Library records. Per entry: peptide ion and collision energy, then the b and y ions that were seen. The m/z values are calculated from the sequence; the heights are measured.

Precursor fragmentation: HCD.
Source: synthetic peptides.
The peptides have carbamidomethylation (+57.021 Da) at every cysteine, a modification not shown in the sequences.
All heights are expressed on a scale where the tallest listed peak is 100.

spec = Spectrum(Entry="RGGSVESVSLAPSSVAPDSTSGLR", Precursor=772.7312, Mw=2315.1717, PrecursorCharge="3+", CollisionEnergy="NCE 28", peaks=[(175.119, 4, "y1"), (337.167, 2, "b7^2"), (345.224, 1, "y3"), (386.701, 4, "b8^2"), (416.712, 20, "y8^2"), (430.217, 13, "b9^2"), (432.257, 1, "y4"), (452.230, 7, "y9^2"), (457.252, 3, "b5"), (486.759, 5, "b10^2"), (522.278, 24, "b11^2"), (533.304, 2, "y5"), (570.804, 3, "b12^2"), (586.294, 6, "b6"), (614.320, 2, "b13^2"), (620.336, 12, "y6"), (637.323, 49, "y13^2"), (672.841, 6, "y14^2"), (673.326, 12, "b7"), (707.370, 3, "b15^2"), (735.363, 6, "y7"), (772.395, 32, "b8"), (772.899, 47, "y16^2"), (832.416, 100, "y8"), (859.427, 20, "b9"), (892.445, 3, "b19^2"), (903.453, 62, "y9"), (972.511, 21, "b10"), (1002.521, 13, "y10"), (1043.548, 83, "b11"), (1089.553, 8, "y11"), (1176.585, 6, "y12"), (1273.638, 56, "y13"), (1344.675, 5, "y14"), (1413.733, 3, "b15"), (1484.770, 4, "b16")])

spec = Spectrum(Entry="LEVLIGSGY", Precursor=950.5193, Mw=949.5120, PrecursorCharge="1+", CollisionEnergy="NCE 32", peaks=[(182.081, 4, "y1"), (239.103, 7, "y2"), (243.134, 60, "b2"), (326.135, 5, "y3"), (342.202, 100, "b3"), (383.156, 5, "y4"), (455.286, 28, "b4"), (496.240, 8, "y5"), (568.370, 1, "b5"), (609.324, 2, "y6"), (625.392, 1, "b6"), (708.393, 1, "y7"), (712.424, 1, "b7"), (769.445, 1, "b8")])

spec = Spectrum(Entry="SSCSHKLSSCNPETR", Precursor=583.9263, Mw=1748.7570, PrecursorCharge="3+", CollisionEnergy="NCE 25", peaks=[(175.071, 18, "b2"), (175.119, 4, "y1"), (251.635, 23, "y4^2"), (276.167, 44, "y2"), (308.656, 3, "y5^2"), (335.102, 6, "b3"), (344.148, 2, "b6^2"), (388.671, 9, "y6^2"), (400.690, 14, "b7^2"), (405.209, 4, "y3"), (422.134, 3, "b4"), (432.187, 5, "y7^2"), (444.206, 14, "b8^2"), (475.703, 4, "y8^2"), (487.722, 9, "b9^2"), (502.262, 100, "y4"), (532.245, 4, "y9^2"), (559.193, 7, "b5"), (567.737, 23, "b10^2"), (596.293, 22, "y10^2"), (616.305, 31, "y5"), (624.758, 48, "b11^2"), (664.822, 30, "y11^2"), (673.285, 2, "b12^2"), (687.288, 8, "b6"), (708.338, 57, "y12^2"), (737.806, 34, "b13^2"), (776.336, 12, "y6"), (788.354, 56, "y13^2"), (800.372, 8, "b7"), (831.870, 5, "y14^2"), (863.368, 14, "y7"), (887.404, 3, "b8"), (950.400, 14, "y8"), (974.436, 2, "b9"), (1063.484, 5, "y9"), (1134.467, 2, "b10"), (1191.579, 1, "y10"), (1248.510, 5, "b11")])